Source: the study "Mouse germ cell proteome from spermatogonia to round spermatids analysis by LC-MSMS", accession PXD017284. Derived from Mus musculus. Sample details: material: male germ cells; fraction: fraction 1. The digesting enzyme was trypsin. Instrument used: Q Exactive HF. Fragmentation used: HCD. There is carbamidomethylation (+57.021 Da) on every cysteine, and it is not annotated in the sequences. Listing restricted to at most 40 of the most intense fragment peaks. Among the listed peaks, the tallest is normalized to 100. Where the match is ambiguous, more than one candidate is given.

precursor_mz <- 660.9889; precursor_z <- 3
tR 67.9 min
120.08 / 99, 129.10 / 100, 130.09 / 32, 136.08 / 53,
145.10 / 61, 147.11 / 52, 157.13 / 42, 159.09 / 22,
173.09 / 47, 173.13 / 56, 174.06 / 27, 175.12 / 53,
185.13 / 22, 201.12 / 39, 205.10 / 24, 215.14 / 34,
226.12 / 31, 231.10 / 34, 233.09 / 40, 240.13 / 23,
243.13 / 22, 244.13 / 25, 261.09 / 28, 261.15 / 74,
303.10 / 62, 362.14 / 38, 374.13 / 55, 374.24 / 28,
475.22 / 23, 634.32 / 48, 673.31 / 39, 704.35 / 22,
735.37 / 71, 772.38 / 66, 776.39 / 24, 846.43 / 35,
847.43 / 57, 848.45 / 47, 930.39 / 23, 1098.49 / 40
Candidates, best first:
- TAEKENVMTELTMEINK, probability 99%
Molecular formula: C82H141N21O31S2
Monoisotopic mass: 1979.9544 Da
Precursor error: -4.8 ppm
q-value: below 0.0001
Protein match: Hyaluronan mediated motility receptor (Hmmr, Q00547)
Taxon: Mus musculus
Order taken from the database: T1-A2, E3-N6, M8-E10, M13-E14
Peaks accounted for:
129.10,y1-H2O
261.15,y2
735.37,y6
772.38,b7
145.10,a2
147.11,y1
634.32,y5
173.09,b2
848.45,y7
673.31,b6
362.14,internal-MTE
130.09,y1-NH3
374.24,y3
244.13,y2-NH3
475.22,internal-MTEL